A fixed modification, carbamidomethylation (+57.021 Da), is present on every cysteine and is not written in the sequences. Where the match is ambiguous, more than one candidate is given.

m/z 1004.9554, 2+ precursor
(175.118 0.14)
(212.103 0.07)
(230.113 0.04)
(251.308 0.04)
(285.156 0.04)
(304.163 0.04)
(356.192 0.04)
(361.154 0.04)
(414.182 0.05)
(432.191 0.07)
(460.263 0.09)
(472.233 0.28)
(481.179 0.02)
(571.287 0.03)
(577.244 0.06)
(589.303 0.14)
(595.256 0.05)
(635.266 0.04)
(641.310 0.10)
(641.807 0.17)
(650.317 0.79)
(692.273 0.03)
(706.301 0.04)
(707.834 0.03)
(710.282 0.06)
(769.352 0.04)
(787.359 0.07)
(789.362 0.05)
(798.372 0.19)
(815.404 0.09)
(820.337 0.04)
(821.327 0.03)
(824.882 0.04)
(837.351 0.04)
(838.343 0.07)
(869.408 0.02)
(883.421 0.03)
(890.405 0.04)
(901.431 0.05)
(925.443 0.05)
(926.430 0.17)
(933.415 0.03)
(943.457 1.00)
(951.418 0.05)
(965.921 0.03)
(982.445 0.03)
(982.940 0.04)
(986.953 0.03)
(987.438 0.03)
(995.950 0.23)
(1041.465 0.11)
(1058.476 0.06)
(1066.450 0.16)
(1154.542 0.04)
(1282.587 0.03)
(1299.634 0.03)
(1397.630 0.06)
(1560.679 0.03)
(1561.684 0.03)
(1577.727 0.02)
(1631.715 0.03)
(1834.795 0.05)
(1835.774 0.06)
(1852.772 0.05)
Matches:
1. GTAMAYDQIDGAPEERER (confident)
Modifications: none | Formula: C82H129N25O32S | Precursor error: +0.3 ppm | Matched intensity: 83% | Bond coverage: 13 of 17 | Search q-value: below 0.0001 | Species: Bacillus atrophaeus | Precursor neutral mass: 2007.896 Da | Residues the ladder does not order: G1-A3, G11-A12, P13-E14
Ions assigned:
m/z 175.12: y1
m/z 212.10: b3-H2O
m/z 230.11: b3
m/z 304.16: y2
m/z 361.15: b4
m/z 414.18: b5-H2O
m/z 432.19: b5
m/z 460.26: y3
m/z 481.18: internal MAYD
m/z 571.29: y4-H2O
m/z 577.24: b6-H2O
m/z 589.30: y4
m/z 595.26: b6
m/z 641.31: y11-H2O 2+
m/z 641.81: y11-NH3 2+
m/z 650.32: y11 2+
m/z 692.27: b7-H2O
m/z 707.83: y12 2+
m/z 710.28: b7
m/z 789.36: y13 2+
m/z 798.37: y6-NH3
m/z 815.40: y6
m/z 820.34: b8-H2O
m/z 824.88: y14 2+
m/z 838.34: b8
m/z 869.41: y7-NH3
m/z 890.41: y15 2+
m/z 925.44: y8-H2O
m/z 926.43: y8-NH3
m/z 933.42: b9-H2O
m/z 943.46: y8
m/z 951.42: b9
m/z 995.95: p-H2O 2+
m/z 1041.47: y9-NH3
m/z 1058.48: y9
m/z 1066.45: b10
m/z 1154.54: y10-NH3
m/z 1282.59: y11-NH3
m/z 1299.63: y11
m/z 1397.63: y12-NH3
m/z 1560.68: y13-NH3
m/z 1561.68: y13-NH3 13C
m/z 1577.73: y13
m/z 1631.72: y14-NH3
m/z 1834.80: b17

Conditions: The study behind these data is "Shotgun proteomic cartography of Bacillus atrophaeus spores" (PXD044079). organism=Bacillus atrophaeus ATCC 9372. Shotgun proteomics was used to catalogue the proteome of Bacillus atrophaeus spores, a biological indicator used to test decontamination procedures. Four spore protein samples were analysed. Sample details: strain: ATCC 9372; material: spores; extract: SDS-PAGE single band, trypsin digest. The proteins were cleaved with trypsin. Mass spectrometer used: Q Exactive HF.